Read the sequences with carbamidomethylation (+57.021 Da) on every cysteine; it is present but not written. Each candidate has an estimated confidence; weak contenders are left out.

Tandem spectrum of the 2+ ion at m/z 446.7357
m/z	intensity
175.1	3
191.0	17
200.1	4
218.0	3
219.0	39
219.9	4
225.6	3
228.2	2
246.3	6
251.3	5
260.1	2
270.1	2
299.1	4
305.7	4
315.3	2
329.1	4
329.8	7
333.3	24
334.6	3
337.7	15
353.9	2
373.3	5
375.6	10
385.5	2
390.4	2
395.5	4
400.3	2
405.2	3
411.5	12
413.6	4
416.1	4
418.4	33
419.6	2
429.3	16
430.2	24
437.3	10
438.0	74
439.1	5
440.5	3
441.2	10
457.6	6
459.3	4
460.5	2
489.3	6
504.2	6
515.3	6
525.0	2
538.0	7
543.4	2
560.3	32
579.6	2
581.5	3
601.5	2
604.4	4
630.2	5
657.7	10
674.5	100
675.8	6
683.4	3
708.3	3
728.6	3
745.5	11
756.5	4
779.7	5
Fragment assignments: 175.1 y1 +R, 246.3 y2 +A, 674.5 y6, 337.7 y6++, 745.5 y7 +A, 219.0 b2 +FA, 228.2 y2-H2O, 430.2 y4-NH3, 191.0 a2, 333.3 y3 or b3, 429.3 b4-NH3 or y4-H2O, 560.3 y5 or b5, 438.0 precursor-H2O++
Candidate peptides: {"FANINSAR": 0.99}
Elemental formula: C38H61N13O12; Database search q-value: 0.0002; Observed mass: 891.457 Da; Order taken from the database: N3-S6

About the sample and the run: The sample material stems from Arabidopsis thaliana. Protein digestion was performed with trypsin. The peptide ions were fragmented by CID; the mass spectrometer was LTQ Orbitrap Elite. Fragment tolerance: 0.5 m/z.